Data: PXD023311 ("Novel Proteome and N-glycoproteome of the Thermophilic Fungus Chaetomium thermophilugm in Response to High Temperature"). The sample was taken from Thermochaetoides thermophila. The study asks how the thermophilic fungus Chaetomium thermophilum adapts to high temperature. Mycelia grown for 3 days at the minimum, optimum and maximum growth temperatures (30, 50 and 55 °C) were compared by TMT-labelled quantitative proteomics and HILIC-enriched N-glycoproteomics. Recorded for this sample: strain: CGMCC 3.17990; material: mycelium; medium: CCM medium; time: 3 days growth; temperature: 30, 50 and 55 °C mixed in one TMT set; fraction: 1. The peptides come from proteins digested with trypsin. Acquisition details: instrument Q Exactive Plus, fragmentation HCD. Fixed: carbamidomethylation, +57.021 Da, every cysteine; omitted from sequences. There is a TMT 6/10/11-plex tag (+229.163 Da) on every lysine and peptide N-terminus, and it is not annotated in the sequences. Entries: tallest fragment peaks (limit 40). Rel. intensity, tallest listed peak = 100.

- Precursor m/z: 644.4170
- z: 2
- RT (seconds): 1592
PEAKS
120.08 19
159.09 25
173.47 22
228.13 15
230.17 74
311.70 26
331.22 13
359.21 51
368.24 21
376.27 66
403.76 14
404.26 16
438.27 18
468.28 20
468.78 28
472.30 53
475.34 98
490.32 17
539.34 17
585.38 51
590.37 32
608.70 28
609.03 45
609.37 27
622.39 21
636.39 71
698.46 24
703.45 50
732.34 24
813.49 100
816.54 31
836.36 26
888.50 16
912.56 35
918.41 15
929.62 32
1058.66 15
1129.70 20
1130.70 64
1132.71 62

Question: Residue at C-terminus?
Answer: Lysine, written K.

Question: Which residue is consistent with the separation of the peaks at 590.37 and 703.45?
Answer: The gap amounts to 113.08; the matching residue is leucine or isoleucine (L/I) at residue mass 113.08.

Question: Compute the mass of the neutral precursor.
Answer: By the relation M = (m/z − 1.00728) × 2, M is 1286.819 Da.

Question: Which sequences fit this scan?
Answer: ELILDVK
Confidence in the match: 0.85
Other candidates: EILLDVK (0.15)

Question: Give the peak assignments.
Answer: 376.27 (y1) | 475.34 (y2) | 590.37 (y3) | 703.45 (y4) | 816.54 (y5) | 929.62 (y6) | 359.21 (b1) | 472.30 (b2) | 585.38 (b3) | 698.46 (b4) | 813.49 (b5) | 912.56 (b6) | 331.22 (a1) | 230.17 (cleaved tag)

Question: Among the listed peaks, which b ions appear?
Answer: b1, b2, b3, b4, b5 and b6.

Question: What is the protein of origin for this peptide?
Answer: Putative ras guanyl-nucleotide exchange factor (CTHT_0002130, G0RZ91, Chaetomium thermophilum), residues 1022 to 1028.

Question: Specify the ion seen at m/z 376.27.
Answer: mz=376.27; ion=y1; description=the last residue (K), charge 1+